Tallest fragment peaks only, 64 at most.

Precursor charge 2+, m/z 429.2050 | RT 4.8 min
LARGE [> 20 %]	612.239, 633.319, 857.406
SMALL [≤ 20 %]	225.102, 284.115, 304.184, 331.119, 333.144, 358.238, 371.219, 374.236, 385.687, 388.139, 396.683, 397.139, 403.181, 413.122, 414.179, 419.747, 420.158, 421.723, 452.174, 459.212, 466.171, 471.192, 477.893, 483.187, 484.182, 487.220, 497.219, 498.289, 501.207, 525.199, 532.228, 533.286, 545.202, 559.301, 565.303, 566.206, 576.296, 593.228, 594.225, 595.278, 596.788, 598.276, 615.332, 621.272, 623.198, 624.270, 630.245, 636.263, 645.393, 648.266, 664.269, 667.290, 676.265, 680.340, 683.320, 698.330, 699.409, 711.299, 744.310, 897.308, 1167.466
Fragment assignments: 633.319 y6, 857.406 p, 612.239 b6, 484.182 b5, 594.225 b6-H2O, 576.296 y5, 385.687 y7^2, 711.299 b7, 225.102 b2, 466.171 b5-H2O, 374.236 y3
Likeliest peptide: SHGSDQVK
Posterior probability: 0.99
Theoretical neutral mass: 856.4039 Da | Cleavages seen: 6 of 7 | Observed mass: 856.395 Da | Stretches of unproven order: S4-D5

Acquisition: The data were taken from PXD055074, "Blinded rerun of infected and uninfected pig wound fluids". Sample species: Sus scrofa domesticus. Blinded re-analysis of 12 day-1 wound fluid samples from minipig partial thickness wounds that were infected with Staphylococcus aureus, Pseudomonas aeruginosa, or left uninfected (4 per group), to test whether the peptide extraction and LC-MS/MS peptidomics workflow is reproducible. Sample order was randomized and the key kept secret. Sample conditions: material: wound fluid from dressing; time: 24 hours post infection (day 1); extract: endogenous peptides (30 kDa filtrate). Cleaved with trypsin. Run on timsTOF HT.